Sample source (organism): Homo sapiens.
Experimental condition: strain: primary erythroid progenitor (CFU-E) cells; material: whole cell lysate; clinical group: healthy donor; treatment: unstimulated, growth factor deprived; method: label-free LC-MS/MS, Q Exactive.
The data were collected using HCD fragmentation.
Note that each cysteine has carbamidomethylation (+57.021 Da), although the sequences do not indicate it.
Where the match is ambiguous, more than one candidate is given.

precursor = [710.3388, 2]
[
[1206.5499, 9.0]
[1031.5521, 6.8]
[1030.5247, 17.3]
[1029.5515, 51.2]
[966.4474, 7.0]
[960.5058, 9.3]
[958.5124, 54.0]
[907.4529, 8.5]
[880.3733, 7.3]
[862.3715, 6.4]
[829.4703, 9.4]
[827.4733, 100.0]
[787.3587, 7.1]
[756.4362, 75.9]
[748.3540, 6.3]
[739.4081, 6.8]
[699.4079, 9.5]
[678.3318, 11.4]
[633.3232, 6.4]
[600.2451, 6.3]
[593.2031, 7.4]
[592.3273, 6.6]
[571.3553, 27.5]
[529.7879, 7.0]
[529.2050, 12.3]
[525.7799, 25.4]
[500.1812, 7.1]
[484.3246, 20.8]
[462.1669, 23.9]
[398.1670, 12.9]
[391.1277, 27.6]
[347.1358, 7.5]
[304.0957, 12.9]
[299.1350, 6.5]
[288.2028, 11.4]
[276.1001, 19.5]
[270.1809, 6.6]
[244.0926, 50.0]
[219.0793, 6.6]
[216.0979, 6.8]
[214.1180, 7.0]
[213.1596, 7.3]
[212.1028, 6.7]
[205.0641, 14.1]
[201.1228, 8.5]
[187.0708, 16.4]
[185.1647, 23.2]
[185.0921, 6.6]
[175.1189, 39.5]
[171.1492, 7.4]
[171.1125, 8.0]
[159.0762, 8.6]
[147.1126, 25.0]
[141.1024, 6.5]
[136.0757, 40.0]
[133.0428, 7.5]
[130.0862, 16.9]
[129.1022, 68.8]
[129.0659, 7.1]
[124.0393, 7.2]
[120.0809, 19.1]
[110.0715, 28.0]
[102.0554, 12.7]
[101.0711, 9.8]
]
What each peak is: 175.1189 -> y1, 288.2028 -> y2, 484.3246 -> y4, 571.3553 -> y5, 699.4079 -> y6, 756.4362 -> y7, 827.4733 -> y8, 958.5124 -> y9, 1029.5515 -> y10, 187.0708 -> b2, 244.0926 -> b3, 391.1277 -> b4, 462.1669 -> b5, 593.2031 -> b6, 739.4081 -> y7-NH3, 398.1670 -> b5-CH4SO, 529.2050 -> b6-CH4SO, 600.2451 -> b7-CH4SO, 159.0762 -> a2, 216.0979 -> a3, 129.0659 -> internal AG, 185.0921 -> internal SP, 185.1647 -> internal VL-CO, 205.0641 -> internal GM(ox), 213.1596 -> internal VL, 219.0793 -> internal M(ox)A, 276.1001 -> internal AGM(ox), 347.1358 -> internal AGM(ox)A, 101.0711 -> Q immonium
Proposed peptide: DAGM(ox)AMAGQSPVLR
Confidence: 99%
Mods: oxidation on M4
Theoretical neutral mass: 1418.6646 Da
Precursor error: -1.1 ppm
Source protein: Polypyrimidine tract-binding protein 1 (PTBP1, P26599)
Residues: 172-185
Species: Homo sapiens
Observed mass: 1418.663 Da
Order not fixed by the main ion series: D1-A2, P11-V12